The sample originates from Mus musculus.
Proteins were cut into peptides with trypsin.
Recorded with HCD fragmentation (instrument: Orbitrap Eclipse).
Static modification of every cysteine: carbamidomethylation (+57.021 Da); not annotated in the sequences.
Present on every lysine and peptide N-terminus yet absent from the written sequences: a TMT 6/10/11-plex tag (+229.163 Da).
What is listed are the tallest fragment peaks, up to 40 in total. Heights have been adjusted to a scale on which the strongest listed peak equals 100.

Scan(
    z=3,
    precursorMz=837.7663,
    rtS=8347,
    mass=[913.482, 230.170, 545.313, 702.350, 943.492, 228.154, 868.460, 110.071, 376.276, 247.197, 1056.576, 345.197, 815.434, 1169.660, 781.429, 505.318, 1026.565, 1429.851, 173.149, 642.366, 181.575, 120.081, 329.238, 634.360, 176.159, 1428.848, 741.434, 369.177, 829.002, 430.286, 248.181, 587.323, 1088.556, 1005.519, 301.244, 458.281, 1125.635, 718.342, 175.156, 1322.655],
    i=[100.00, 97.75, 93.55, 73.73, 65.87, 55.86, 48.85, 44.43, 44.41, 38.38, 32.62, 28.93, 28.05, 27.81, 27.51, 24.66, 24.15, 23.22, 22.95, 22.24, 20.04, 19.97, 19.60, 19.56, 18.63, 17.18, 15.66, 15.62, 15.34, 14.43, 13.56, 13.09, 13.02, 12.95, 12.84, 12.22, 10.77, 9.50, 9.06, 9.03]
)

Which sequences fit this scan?
1) VTDPVGDIVSFM[Oxidation]HSFEEK	99%

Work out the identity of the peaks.
110.071 → H immonium
120.081 → F immonium
230.170 → intact tag
301.244 → a1
329.238 → b1
369.177 → DPVG internal
376.276 → y1
430.286 → b2
505.318 → y2
545.313 → b3
634.360 → y3
642.366 → b4
741.434 → b5
781.429 → y4
868.460 → y5
913.482 → b7
1005.519 → y6
1026.565 → b8
1088.556 → y7-CH4SO
1125.635 → b9
1322.655 → y9-CH4SO

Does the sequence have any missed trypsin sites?
Zero.

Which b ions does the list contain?
b1, b2, b3, b4, b5, b7, b8 and b9.

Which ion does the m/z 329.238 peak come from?
m/z 329.238 corresponds to b1, i.e. the first residue (V), charge 1+.

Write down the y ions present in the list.
y1, y2, y3, y4, y5 and y6.